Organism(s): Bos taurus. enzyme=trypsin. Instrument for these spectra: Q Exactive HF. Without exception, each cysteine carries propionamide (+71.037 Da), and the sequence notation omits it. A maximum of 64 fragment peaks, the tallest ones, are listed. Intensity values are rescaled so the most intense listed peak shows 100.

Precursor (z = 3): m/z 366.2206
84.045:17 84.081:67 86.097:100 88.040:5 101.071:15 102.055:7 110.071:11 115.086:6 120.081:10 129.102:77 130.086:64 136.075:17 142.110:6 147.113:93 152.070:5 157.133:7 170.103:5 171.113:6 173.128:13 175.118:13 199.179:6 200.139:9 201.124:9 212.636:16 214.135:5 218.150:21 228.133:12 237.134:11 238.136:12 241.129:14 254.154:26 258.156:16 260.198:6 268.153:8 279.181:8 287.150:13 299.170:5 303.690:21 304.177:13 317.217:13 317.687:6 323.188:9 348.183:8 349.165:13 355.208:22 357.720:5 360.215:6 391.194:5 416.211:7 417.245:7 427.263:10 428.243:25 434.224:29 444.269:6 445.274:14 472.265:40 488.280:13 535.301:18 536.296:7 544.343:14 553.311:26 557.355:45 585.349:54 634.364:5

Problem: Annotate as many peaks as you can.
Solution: 147.113 [y1] | 218.150 [y2] | 317.217 [y3] | 445.274 [y4] | 544.343 [y5] | 258.156 [b2] | 355.208 [b3] | 553.311 [b5] | 129.102 [y1-18] | 130.086 [y1-17] | 200.139 [y2-18] | 201.124 [y2-17] | 427.263 [y4-18] | 428.243 [y4-17] | 241.129 [b2-17] | 535.301 [b5-18] | 268.153 [b5-18^2] | 634.364 [b6-18] | 317.687 [b6-18^2] | 360.215 [prec-18^3] | 299.170 [int QVA] | 84.045 [imm. Q-17] | 84.081 [imm. K-17] | 101.071 [imm. Q]

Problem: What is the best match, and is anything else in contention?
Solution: {"TRPPTVQVAK": "firm, 99%"}

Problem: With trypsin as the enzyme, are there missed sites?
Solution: No site was missed.

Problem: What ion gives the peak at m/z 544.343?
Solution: The peak at m/z 544.343 is assigned to y5, which represents the last 5 residues (VQVAK), charge 1+.